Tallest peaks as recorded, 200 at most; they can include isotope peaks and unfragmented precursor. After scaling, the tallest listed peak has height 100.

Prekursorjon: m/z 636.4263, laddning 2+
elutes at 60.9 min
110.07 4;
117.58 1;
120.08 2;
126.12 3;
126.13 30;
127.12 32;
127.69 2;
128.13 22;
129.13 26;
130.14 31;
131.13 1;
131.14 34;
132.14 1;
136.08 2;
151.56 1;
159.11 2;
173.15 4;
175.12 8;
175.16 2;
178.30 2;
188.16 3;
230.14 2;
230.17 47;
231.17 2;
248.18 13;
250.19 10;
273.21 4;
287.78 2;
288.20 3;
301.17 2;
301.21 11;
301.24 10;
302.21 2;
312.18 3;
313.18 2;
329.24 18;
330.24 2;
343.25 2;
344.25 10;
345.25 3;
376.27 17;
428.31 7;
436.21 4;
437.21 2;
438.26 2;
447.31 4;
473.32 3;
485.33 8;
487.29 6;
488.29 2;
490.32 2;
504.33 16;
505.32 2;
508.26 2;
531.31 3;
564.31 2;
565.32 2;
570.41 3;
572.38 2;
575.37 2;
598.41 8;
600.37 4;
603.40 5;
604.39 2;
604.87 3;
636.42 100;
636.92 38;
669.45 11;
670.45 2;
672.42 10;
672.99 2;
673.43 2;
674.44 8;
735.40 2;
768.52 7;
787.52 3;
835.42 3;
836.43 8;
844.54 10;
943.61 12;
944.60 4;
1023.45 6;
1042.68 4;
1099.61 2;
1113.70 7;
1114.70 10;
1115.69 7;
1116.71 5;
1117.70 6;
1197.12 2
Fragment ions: 376.27 = y1, 447.31 = y2, 504.33 = y3, 603.40 = y4, 674.44 = y5, 787.52 = y6, 844.54 = y7, 943.61 = y8, 329.24 = b1, 428.31 = b2, 485.33 = b3, 598.41 = b4, 669.45 = b5, 768.52 = b6, 301.24 = a1, 230.17 = cleaved tag, 126.12 = reporter, 126.13 = reporter, 127.12 = reporter, 128.13 = reporter, 129.13 = reporter, 130.14 = reporter, 131.14 = reporter, 132.14 = reporter 13C, 231.17 = cleaved tag 13C, 330.24 = b1 13C, 670.45 = b5 13C
Candidate: (+229.16)-VVGLAVGAK(+229.16)
Posterior probability: 99%
PTMs: a TMT 6/10/11-plex tag on the N-terminus and a TMT 6/10/11-plex tag on K9 | Elemental formula: C53[13C]8H108N12[15N]2O14 | Mass error: +0.2 ppm | Matched intensity: 51% | Cleavages seen: 8 of 8 | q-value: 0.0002 | Residues whose order the peaks leave open: none

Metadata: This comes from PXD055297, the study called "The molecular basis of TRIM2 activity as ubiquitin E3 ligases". Organisms in this study: Homo sapiens and Mus musculus. Conditions of this sample: method: TMT isobaric labelling, high pH reversed-phase fractionation, nanoLC-MS/MS DDA; fraction: fraction 7. The protein sample was treated with trypsin for digestion. These are HCD spectra.